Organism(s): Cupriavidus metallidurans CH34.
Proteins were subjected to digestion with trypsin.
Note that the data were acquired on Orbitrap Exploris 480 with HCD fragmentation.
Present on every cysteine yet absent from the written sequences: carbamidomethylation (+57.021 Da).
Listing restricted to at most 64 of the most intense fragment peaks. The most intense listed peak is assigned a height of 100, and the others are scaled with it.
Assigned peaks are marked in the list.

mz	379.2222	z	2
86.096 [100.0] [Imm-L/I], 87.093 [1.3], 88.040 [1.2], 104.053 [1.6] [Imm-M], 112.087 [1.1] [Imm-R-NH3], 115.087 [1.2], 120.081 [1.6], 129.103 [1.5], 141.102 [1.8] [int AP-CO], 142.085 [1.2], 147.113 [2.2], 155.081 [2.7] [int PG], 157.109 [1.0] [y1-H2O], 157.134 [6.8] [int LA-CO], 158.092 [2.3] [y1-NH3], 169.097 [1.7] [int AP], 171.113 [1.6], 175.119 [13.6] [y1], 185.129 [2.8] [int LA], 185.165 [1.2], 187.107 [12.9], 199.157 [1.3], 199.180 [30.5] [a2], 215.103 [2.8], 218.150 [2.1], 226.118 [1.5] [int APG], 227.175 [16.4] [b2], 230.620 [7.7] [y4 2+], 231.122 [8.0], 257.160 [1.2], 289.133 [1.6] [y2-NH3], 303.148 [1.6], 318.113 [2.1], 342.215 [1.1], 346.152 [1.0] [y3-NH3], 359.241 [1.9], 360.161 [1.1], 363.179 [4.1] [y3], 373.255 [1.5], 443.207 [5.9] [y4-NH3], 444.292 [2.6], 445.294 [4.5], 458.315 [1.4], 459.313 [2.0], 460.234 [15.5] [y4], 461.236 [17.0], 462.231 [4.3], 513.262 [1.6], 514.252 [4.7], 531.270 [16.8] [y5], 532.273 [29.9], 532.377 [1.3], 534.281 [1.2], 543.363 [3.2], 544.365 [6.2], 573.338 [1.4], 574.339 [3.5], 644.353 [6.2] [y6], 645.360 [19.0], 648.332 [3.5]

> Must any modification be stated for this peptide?
No.

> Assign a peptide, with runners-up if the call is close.
ILAPGMR (prob. 99%)

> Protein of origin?
Regulatory protein GntR, HTH:Aminotransferase, class I and II (gntR, Q1LQ22), residues 450 to 456 (other genes whose proteins hold it: 1).

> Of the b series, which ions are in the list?
b2.